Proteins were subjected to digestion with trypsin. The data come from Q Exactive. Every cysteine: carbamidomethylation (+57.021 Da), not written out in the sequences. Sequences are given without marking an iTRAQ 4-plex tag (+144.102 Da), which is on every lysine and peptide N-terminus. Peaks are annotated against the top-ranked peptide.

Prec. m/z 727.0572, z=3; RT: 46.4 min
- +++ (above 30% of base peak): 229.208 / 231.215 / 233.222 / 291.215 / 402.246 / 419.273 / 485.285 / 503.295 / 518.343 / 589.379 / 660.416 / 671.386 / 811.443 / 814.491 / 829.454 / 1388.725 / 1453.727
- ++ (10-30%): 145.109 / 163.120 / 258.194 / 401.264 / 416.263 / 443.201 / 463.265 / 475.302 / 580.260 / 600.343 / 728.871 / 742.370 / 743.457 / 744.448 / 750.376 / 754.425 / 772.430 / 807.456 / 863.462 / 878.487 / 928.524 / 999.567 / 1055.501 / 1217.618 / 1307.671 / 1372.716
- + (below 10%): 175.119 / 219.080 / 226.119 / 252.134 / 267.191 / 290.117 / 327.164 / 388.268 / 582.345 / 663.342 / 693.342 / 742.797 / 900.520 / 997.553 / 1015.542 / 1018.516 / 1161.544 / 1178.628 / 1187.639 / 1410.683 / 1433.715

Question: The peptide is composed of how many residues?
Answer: It contains 20 residues.

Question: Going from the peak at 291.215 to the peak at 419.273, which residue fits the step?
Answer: Gap: 128.058 | Match: glutamine (Q) | Residue mass: 128.059

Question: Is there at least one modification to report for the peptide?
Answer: Yes. To be listed: oxidation on M15.

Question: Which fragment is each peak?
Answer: {"y1+ +K": 291.215, "y2+ +Q": 419.273, "y3+ +V": 518.343, "y4+ +A": 589.379, "y5+ +A": 660.416, "y6+ +M[+15.9949]": 807.456, "y7+ +A": 878.487, "b1+ +L": 258.194, "b3+ +SA": 416.263, "b4+ +S": 503.295, "b5+ +P": 600.343, "b6+ +A": 671.386, "b7+ +T": 772.430, "b8+ +G": 829.454, "b9+ +V": 928.524, "b14+": 1372.716, "y2-H2O+": 401.264, "y2-NH3+": 402.246, "y6-CH4SO+": 743.457, "y7-CH4SO+": 814.491, "y9-CH4SO+": 999.567, "b4-H2O+": 485.285, "b7-H2O+": 754.425, "b8-H2O+": 811.443, "b10-H2O+": 997.553, "a3+": 388.268, "a4+": 475.302, "AM[+15.9949] internal": 219.080, "AM[+15.9949]A internal": 290.117, "ASPA internal": 327.164, "cleaved tag": 145.109}

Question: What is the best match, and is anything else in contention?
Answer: LSASPATGVSTGQAM[+15.9949]AAVQK
Certainty: secure, 99%

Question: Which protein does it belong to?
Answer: Efflux pump membrane transporter (mtrD, A0AAQ1IJM7), residues 824 to 843 (shared; other genes: 2).

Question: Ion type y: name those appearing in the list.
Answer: y1, y2, y3, y4, y5, y6 and y7.

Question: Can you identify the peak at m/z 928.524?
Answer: m/z 928.524 corresponds to b9+, i.e. the first 9 residues (LSASPATGV), charge 1+.

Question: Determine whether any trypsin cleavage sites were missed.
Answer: It has none.